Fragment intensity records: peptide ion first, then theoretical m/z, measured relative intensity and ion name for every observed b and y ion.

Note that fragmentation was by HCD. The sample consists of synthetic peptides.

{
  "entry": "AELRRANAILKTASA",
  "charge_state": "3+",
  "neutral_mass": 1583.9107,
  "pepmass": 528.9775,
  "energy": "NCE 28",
  "mz_values": [177.087, 201.087, 248.124, 313.690, 349.172, 349.209, 406.230, 441.749, 498.291, 554.833, 590.351, 618.880, 669.404, 697.410, 704.923],
  "intensity_values": [1.000, 0.108, 0.135, 0.054, 0.054, 0.054, 0.054, 0.081, 0.189, 0.378, 0.135, 1.000, 0.216, 0.243, 0.865],
  "ion": ["y2", "b2", "y3", "b5²⁺", "y4", "b6²⁺", "b7²⁺", "b8²⁺", "b9²⁺", "b10²⁺", "y6", "b11²⁺", "b12²⁺", "b6", "b13²⁺"]
}

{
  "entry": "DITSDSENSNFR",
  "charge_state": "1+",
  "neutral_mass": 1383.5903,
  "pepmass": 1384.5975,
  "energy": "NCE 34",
  "mz_values": [175.119, 229.118, 322.187, 330.166, 417.198, 436.230, 523.262, 532.225, 619.257, 637.305, 766.348, 853.380, 862.342, 949.375, 968.407, 1055.439, 1156.487, 1210.486, 1269.571],
  "intensity_values": [0.210, 0.050, 0.090, 0.040, 0.010, 0.060, 0.080, 0.030, 0.030, 0.270, 0.040, 1.000, 0.010, 0.020, 0.040, 0.030, 0.030, 0.010, 0.360],
  "ion": ["y1", "b2", "y2", "b3", "b4", "y3", "y4", "b5", "b6", "y5", "y6", "y7", "b8", "b9", "y8", "y9", "y10", "b11", "y11"]
}

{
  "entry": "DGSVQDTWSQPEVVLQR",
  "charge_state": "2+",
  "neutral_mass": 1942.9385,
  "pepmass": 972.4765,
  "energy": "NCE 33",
  "mz_values": [173.056, 175.119, 260.088, 303.178, 359.156, 416.262, 487.215, 515.330, 602.242, 614.398, 703.289, 743.441, 840.494, 889.369, 968.552, 976.401, 1055.584, 1241.664, 1342.711, 1457.738, 1585.797],
  "intensity_values": [0.020, 0.100, 0.200, 0.090, 0.070, 0.220, 0.050, 0.210, 0.040, 0.090, 0.060, 0.020, 1.000, 0.020, 0.210, 0.010, 0.540, 0.300, 0.150, 0.150, 0.040],
  "ion": ["b2", "y1", "b3", "y2", "b4", "y3", "b5", "y4", "b6", "y5", "b7", "y6", "y7", "b8", "y8", "b9", "y9", "y10", "y11", "y12", "y13"]
}